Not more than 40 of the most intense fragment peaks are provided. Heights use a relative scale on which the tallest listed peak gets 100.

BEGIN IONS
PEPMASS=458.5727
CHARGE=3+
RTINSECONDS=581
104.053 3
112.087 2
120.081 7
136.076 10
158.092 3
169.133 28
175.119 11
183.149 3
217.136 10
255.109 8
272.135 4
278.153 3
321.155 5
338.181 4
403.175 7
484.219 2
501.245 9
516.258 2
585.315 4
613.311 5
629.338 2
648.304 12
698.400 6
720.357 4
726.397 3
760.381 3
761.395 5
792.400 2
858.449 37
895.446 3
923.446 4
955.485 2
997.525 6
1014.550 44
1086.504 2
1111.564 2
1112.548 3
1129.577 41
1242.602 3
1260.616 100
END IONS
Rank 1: LMDRPIFYYR - confident
Mods: none
Elemental formula: C65H96N16O15S
Calculated monoisotopic mass: 1372.6962 Da
Precursor mass error: +0.1 ppm
Neutral mass: 1372.696 Da
Order not fixed by the main ion series: none
Annotation: 1260.62 (y9) | 1014.55 (y7) | 1129.58 (y8) | 858.45 (y6) | 175.12 (y1) | 136.08 (immonium Y) | 217.14 (a2) | 501.25 (y3) | 120.08 (immonium F) | 403.18 (MDR internal) | 997.53 (y7-NH3) | 698.40 (a6) | 761.40 (y5) | 321.16 (y2-NH3) | 613.31 (b5) | 338.18 (y2) | 585.32 (a5) | 272.14 (DR internal) | 104.05 (immonium M) | 726.40 (b6) | 1242.60 (y9-H2O) | 158.09 (y1-NH3) | 1112.55 (y8-NH3) | 516.26 (b4) | 1111.56 (y8-H2O) | 484.22 (y3-NH3) | 112.09 (immonium R-NH3)

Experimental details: Experimental condition: material: cells. Proteins were proteolysed with trypsin. MS used: Orbitrap Fusion Lumos.